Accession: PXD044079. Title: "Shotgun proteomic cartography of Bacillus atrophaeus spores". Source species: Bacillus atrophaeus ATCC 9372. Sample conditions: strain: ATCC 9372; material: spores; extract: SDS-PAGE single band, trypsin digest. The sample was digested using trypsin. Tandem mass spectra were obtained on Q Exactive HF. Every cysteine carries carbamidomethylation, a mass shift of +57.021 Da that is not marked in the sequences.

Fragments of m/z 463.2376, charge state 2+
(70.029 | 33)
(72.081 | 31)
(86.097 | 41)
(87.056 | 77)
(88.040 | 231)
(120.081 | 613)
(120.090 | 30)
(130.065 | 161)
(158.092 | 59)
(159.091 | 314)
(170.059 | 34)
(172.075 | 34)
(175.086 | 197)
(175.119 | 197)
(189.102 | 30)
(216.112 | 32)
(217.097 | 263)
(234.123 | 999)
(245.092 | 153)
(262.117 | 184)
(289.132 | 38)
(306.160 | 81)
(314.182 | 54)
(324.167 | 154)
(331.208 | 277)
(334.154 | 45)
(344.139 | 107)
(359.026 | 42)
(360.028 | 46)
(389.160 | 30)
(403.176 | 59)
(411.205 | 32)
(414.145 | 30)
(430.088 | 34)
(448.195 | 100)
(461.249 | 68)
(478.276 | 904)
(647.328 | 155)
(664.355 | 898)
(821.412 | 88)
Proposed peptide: NFWFGVR [secure]
Modifications: none
Theoretical neutral mass: 924.4606 Da
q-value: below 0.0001
Assigned peaks: a2 = 234.123; y4 = 478.276; y5 = 664.355; imm. F = 120.081; imm. W = 159.091; y3 = 331.208; y1 = 175.119; b2 = 262.117; y5-NH3 = 647.328; y5-NH3^2 = 324.167; b2-NH3 = 245.092; b3 = 448.195; int FW-CO = 306.160; a1 = 87.056; y4-NH3 = 461.249; y1-NH3 = 158.092; y3-NH3 = 314.182; int FW = 334.154; imm. V = 72.081